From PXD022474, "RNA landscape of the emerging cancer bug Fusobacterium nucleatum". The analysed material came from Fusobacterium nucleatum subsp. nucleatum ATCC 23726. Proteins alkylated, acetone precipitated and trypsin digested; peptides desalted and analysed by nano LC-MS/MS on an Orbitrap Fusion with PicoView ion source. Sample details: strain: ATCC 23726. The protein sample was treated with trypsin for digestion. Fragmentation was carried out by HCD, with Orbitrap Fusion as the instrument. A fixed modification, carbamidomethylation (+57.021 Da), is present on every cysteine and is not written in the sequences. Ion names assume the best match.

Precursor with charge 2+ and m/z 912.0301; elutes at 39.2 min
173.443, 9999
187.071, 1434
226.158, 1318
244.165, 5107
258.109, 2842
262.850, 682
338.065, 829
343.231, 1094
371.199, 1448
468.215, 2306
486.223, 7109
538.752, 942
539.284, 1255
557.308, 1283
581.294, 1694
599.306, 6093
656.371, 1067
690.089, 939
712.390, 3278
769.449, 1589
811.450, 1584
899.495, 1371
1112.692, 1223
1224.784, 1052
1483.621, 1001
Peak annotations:
m/z 244.165: y2+
m/z 343.231: y3+
m/z 187.071: b2+
m/z 258.109: b3+
m/z 371.199: b4+
m/z 486.223: b5+
m/z 599.306: b6+
m/z 712.390: b7+
m/z 811.450: b8+
m/z 468.215: b5-H2O+
m/z 581.294: b6-H2O+
First choice: [Acetyl]-SGAIDLIVIDSVAALVPK
Assignment confidence: 0.85
Could also be: none of these, probability 0.15
PTMs: acetylation on the N-terminus | Calculated mass: 1822.0452 Da | Error: +0.3 ppm | Intensity explained: 58% | Source protein: Protein RecA (recA, Q8RFY0) | Neutral mass: 1822.046 Da | Stretches of unproven order: S1-G2, I9-L15, P17-K18